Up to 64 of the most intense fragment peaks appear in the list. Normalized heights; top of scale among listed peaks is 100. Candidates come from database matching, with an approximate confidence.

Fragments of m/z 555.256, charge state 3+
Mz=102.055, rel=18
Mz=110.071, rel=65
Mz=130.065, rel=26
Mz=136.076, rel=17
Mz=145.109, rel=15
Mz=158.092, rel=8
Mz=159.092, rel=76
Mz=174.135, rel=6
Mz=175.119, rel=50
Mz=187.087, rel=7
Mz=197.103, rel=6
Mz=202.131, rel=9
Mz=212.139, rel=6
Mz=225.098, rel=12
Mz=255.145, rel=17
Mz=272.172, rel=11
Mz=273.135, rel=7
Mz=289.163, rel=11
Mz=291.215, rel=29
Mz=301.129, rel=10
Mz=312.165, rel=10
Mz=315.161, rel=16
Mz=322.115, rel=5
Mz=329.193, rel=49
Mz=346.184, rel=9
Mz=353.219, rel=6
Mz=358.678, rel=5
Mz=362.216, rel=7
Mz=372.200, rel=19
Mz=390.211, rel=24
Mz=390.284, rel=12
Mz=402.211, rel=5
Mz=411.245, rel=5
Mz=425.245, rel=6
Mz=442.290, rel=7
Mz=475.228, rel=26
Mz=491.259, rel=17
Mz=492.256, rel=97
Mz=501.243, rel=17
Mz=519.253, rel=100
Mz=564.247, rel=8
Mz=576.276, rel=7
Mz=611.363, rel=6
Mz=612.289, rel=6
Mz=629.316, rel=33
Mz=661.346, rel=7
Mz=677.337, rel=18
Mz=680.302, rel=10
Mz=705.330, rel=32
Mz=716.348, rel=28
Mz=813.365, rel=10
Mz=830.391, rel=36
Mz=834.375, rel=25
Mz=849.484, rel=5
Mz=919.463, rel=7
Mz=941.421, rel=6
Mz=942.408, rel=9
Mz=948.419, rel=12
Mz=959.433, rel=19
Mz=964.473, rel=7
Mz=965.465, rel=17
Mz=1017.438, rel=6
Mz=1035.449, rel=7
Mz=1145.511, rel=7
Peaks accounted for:
  102.055 imm(E)
  110.071 imm(H)
  136.076 imm(Y)
  145.109 tag ion
  158.092 y1-NH3
  159.092 imm(W)
  174.135 a1
  175.119 y1
  197.103 int. SH-CO
  202.131 b1
  225.098 int. SH
  255.145 y2-NH3
  272.172 y2
  273.135 int. HY-CO
  289.163 b2
  301.129 int. HY
  312.165 y3-NH3
  315.161 y5(2+)
  329.193 y3
  358.678 y6(2+)
  362.216 a3
  372.200 b3-H2O
  390.211 b3
  475.228 y4-NH3
  491.259 a4
  492.256 y4
  501.243 b4-H2O
  519.253 b4
  612.289 y5-NH3
  629.316 y5
  677.337 a5
  705.330 b5
  716.348 y6
  813.365 y7-NH3
  830.391 y7
  834.375 b6
  941.421 y8-H2O
  942.408 y8-NH3
  948.419 b7
  959.433 y8
  1017.438 b8-H2O
  1035.449 b8
  1145.511 y9
Assignment: (+144.10)-GSTEWENSHYGPR
Posterior probability: 0.99
Elemental formula: C69[13C]3H102N21[15N]O24 | From protein: Stabilizer of axonemal microtubules 4 (Saxo4, Q148A4) | Position in protein: 161-173

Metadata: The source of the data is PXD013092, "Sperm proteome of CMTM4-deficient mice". Organism of origin: Mus musculus. Experimental condition: material: sperm; itraq mix: Cmtm4 knockout and wild type. Enzyme used for proteolysis: trypsin. These spectra were measured on Q Exactive.